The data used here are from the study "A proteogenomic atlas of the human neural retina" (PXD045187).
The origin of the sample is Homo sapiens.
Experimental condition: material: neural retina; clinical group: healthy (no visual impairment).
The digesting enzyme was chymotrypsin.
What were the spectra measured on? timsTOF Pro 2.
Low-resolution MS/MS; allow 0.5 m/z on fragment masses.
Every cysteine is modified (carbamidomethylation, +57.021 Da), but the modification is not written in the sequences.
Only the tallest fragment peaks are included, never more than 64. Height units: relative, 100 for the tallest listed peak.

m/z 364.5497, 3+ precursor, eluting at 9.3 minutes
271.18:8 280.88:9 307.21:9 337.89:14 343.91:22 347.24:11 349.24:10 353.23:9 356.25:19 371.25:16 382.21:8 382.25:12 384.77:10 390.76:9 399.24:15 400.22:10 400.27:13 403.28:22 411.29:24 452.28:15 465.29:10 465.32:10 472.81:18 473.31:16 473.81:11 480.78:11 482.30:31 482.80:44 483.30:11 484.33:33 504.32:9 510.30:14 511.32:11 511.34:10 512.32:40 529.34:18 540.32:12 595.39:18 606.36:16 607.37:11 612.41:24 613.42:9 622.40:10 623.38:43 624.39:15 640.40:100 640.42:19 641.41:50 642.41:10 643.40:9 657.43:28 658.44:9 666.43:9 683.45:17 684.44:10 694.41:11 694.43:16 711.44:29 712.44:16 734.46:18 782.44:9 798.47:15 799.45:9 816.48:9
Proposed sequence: NRQIKASFK (very strong, 99%)
Modifications: none
Theoretical neutral mass: 1090.6247 Da
Error: +2.3 ppm
Intensity explained: 30%
Species: Homo sapiens
Observed mass: 1090.627 Da
Termini: one end was not made by the enzyme
Peak annotations: b_2 (271.18), y_6++ or b_6-H2O++ (347.24), b_6++ (356.25), a_3 (371.25), b_3 (399.24), y_7++ (411.29), y_4 (452.28), b_8++ (473.31), b_4 (512.32), b_5 (640.40), b_6 (711.44), b_6 M+1 (712.44), b_7 (798.47), b_7 M+1 (799.45)